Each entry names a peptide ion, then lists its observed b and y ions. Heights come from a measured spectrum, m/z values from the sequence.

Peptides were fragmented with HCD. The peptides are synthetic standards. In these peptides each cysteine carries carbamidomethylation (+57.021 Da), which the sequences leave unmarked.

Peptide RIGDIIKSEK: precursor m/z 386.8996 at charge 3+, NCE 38
442.241, 100 = b4
363.187, 17 = y3
555.325, 13 = b5
147.113, 9 = y1
491.282, 9 = y4
327.214, 6 = b3
276.155, 3 = y2
668.409, 3 = b6
604.366, 3 = y5
270.192, 2 = b2
796.504, 1 = b7
302.687, 1 = y5++
359.229, 1 = y6++

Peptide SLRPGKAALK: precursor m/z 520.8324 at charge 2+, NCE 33
147.113, 100 = y1
357.224, 49 = b3
260.197, 42 = y2
391.238, 38 = b8++
355.719, 30 = b7++
201.123, 16 = b2
331.234, 14 = y3
402.271, 10 = y4
447.780, 7 = b9++
511.299, 5 = b5

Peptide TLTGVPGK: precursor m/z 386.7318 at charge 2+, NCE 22
558.325, 100 = y6
301.187, 37 = y3
215.139, 34 = b2
457.277, 12 = y5
316.187, 3 = b3
279.666, 3 = y6++
336.208, 3 = y7++
671.409, 3 = y7
147.113, 2 = y1
400.255, 2 = y4
204.134, 1 = y2
472.277, 1 = b5

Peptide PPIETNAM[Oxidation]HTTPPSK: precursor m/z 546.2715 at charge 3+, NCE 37
428.250, 100 = y4
331.198, 24 = y3
147.113, 20 = y1
723.367, 19 = b7
767.405, 15 = y7
529.298, 15 = y5
652.330, 14 = b6
630.346, 13 = y6
234.145, 12 = y2
437.239, 11 = b4
605.282, 9 = b11++
870.403, 9 = b8
384.206, 9 = y7++
195.113, 9 = b2
665.309, 8 = y12++
554.758, 8 = b10++
504.234, 7 = b9++
600.788, 7 = y11++
308.197, 6 = b3
538.287, 5 = b5
770.377, 4 = y14++
1200.568, 4 = y11
550.264, 3 = y10++
914.440, 3 = y8
721.851, 2 = y13++
1329.610, 2 = y12
1099.520, 1 = y10
1007.461, 1 = b9
985.477, 1 = y9
493.242, 1 = y9++

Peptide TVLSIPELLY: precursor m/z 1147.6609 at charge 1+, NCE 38
201.123, 100 = b2
314.207, 18 = b3
401.239, 12 = b4
295.165, 7 = y2
634.345, 4 = y5
182.081, 2 = y1
408.249, 1 = y3
514.324, 1 = b5
537.292, 1 = y4

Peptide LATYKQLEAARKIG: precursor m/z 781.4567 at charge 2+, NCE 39
985.579, 100 = y9
185.128, 73 = b2
857.520, 64 = y8
286.176, 51 = b3
615.394, 47 = y6
744.436, 42 = y7
1113.674, 42 = y10
1276.737, 16 = y11
544.357, 15 = y5

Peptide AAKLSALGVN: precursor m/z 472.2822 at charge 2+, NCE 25
712.435, 100 = b8
133.061, 50 = y1
811.504, 42 = b9
655.414, 34 = b7
542.330, 14 = b6
356.721, 11 = b8++
801.483, 9 = y8
471.293, 8 = b5
406.255, 8 = b9++
143.081, 7 = b2
384.261, 6 = b4
289.151, 5 = y3
232.129, 4 = y2
271.176, 3 = b3
402.235, 3 = y4
673.388, 2 = y7
473.272, 2 = y5
328.211, 1 = b7++
872.520, 1 = y9
560.304, 1 = y6

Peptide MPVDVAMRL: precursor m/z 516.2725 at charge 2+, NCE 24
450.752, 100 = y8++
132.102, 77 = y1
900.497, 42 = y8
704.376, 39 = y6
803.444, 38 = y7
589.349, 18 = y5
490.281, 17 = y4
328.169, 17 = b3
229.101, 9 = b2
542.264, 7 = b5
443.196, 7 = b4
419.243, 5 = y3
402.226, 3 = y7++

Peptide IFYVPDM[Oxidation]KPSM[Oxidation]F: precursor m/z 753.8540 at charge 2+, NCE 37
261.160, 100 = b2
424.223, 32 = b3
497.206, 28 = y4
984.417, 9 = y8
492.712, 6 = y8++
625.301, 5 = y5
313.122, 5 = y2
772.337, 5 = y6
400.154, 4 = y3
523.292, 3 = b4
887.364, 2 = y7
166.086, 2 = y1
1083.485, 1 = y9
620.344, 1 = b5

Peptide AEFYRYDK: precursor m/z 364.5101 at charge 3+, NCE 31
744.367, 100 = y5
446.222, 72 = y6++
147.113, 51 = y1
581.304, 36 = y4
201.087, 32 = b2
372.687, 27 = y5++
262.140, 18 = y2
425.203, 15 = y3
891.436, 8 = y6
291.156, 7 = y4++
510.743, 6 = y7++

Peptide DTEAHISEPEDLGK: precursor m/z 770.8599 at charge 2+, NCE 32
554.221, 100 = b5
658.341, 87 = y6
874.415, 82 = y8
204.134, 75 = y2
317.218, 58 = y3
667.305, 57 = b6
987.499, 50 = y9
562.783, 46 = y10++
883.379, 35 = b8
147.113, 28 = y1
432.245, 26 = y4
1224.501, 25 = b11
1124.558, 23 = y10
346.124, 20 = b3
598.301, 19 = y11++
754.337, 16 = b7
217.082, 13 = b2
713.346, 12 = y13++
787.383, 11 = y7
417.162, 9 = b4
1337.586, 8 = b12
662.823, 7 = y12++
1195.595, 6 = y11
1394.607, 5 = b13
1109.475, 5 = b10
561.288, 3 = y5
490.720, 2 = b9++
612.754, 2 = b11++
1324.638, 2 = y12
980.432, 1 = b9
442.193, 1 = b8++
669.296, 1 = b12++

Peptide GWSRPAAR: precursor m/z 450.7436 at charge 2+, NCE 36
414.246, 100 = y4
175.119, 62 = y1
244.108, 49 = b2
487.241, 19 = b4
726.368, 16 = b7
655.331, 11 = b6
329.193, 9 = y6++
207.627, 6 = y4++
246.156, 4 = y2
317.193, 4 = y3
285.677, 3 = y5++
422.233, 3 = y7++
657.379, 3 = y6
331.140, 3 = b3